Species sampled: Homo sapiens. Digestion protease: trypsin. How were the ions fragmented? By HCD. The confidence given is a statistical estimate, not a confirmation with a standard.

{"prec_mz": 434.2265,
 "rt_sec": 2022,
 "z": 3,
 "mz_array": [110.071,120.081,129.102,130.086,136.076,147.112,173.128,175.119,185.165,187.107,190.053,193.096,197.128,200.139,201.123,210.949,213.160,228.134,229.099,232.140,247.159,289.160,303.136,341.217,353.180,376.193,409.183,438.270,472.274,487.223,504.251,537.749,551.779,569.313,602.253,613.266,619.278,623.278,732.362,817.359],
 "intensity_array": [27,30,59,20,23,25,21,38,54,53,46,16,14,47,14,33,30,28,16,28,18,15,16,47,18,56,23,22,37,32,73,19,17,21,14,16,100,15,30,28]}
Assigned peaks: 175.119 = y1, 289.160 = y2, 376.193 = y3, 504.251 = y4, 619.278 = y5, 732.362 = y6, 213.160 = b2, 341.217 = b3, 438.270 = b4, 569.313 = b5, 487.223 = y4-NH3, 602.253 = y5-NH3, 185.165 = a2, 200.139 = int(VQ-CO), 228.134 = int(VQ), 229.099 = int(PM)
Top hit: IVQPMIDQSNR
Confidence in the match: 99%
PTMs: none
Elemental formula: C54H93N17O18S
Calculated monoisotopic mass: 1299.6605 Da
Error: -2.2 ppm